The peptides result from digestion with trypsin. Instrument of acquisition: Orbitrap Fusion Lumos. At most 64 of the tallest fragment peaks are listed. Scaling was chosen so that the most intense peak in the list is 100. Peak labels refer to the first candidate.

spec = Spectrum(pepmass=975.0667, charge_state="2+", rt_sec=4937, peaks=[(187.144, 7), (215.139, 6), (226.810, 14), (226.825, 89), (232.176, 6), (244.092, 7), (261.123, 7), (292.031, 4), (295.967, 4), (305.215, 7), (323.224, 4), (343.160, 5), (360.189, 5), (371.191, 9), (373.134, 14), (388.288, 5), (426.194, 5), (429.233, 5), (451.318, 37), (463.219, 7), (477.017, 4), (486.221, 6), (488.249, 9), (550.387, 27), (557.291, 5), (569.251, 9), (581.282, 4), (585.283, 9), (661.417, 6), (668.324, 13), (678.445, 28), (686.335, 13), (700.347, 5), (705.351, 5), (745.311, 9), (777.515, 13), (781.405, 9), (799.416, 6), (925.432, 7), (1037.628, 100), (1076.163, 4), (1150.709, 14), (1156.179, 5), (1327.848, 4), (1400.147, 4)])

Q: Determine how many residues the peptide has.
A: 14 amino acid residues.

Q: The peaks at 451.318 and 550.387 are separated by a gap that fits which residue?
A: The difference is 99.069, which corresponds to valine (V), residue mass 99.068.

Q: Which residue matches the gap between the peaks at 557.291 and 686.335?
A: Gap 129.044: glutamate (E), residue mass 129.043.

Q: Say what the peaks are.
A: 451.318: y1, 550.387: y2, 678.445: y3, 777.515: y4, 1037.628: y6, 1150.709: y7, 215.139: b2, 429.233: b4, 557.291: b5, 686.335: b6, 799.416: b7, 661.417: y3-NH3, 668.324: b6-H2O, 781.405: b7-H2O, 187.144: a2, 244.092: int DQ, 261.123: int PY, 343.160: int VDQ, 360.189: int PYV, 371.191: int QEL, 373.134: int DQE, 486.221: int DQEL, 488.249: int PYVQ, 305.215: cleaved tag

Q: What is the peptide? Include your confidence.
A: TIVDQELLPYVQVK[+304.2071]
Conf.: confident, 99%

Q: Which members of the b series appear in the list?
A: b2, b4, b5, b6 and b7.